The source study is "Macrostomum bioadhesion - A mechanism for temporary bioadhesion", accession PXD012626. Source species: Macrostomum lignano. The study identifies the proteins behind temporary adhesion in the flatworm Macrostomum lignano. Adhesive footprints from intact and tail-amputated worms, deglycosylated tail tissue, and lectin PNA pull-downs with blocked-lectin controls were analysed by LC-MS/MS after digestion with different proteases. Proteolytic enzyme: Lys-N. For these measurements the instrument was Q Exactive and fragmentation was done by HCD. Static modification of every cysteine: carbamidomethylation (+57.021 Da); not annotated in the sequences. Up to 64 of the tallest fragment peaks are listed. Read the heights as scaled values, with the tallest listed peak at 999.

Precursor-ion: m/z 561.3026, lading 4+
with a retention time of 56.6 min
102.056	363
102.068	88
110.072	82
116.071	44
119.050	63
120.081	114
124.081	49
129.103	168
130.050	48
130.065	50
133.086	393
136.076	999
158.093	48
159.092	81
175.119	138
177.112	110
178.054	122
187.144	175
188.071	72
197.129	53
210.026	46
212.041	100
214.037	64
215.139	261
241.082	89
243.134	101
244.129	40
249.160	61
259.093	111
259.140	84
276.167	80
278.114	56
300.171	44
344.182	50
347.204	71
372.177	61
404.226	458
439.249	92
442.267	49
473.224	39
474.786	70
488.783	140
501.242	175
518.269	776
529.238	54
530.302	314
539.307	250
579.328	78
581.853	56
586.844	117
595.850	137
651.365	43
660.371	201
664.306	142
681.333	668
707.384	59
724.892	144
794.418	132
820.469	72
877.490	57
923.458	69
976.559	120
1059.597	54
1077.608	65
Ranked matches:
1) KDVVHQLGVTLEELYNGATR	almost certain, 99%
PTMs: none; Precursor mass error: +2.6 ppm; Backbone bonds with an ion: 17 of 19; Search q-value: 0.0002; Neutral mass: 2241.181 Da
Assigned peaks: {"136.08": "imm. Y", "518.27": "y5", "681.33": "y6", "404.23": "y4", "102.06": "imm. E", "530.30": "b10-H2O++", "215.14": "internal-TL", "539.31": "b10++", "660.37": "b12++", "187.14": "internal-TL-CO", "501.24": "y5-NH3", "724.89": "b13++", "664.31": "y6-NH3", "488.78": "b9++", "175.12": "y1", "595.85": "b11++", "794.42": "y7", "976.56": "b9", "586.84": "b11-H2O++", "259.09": "internal-EE", "243.13": "internal-LE", "439.25": "b8++", "241.08": "internal-EE-H2O", "259.14": "y2-NH3", "110.07": "imm. H", "276.17": "y2", "579.33": "b5", "820.47": "b7", "347.20": "y3", "923.46": "y8", "1077.61": "b10", "372.18": "internal-LEE", "707.38": "b6", "877.49": "b8", "278.11": "internal-YN", "1059.60": "b10-H2O", "197.13": "internal-TL-H2O", "344.18": "internal-TLE", "442.27": "b4", "158.09": "y1-NH3", "651.37": "b12-H2O++", "244.13": "b2", "473.22": "internal-TLEE"}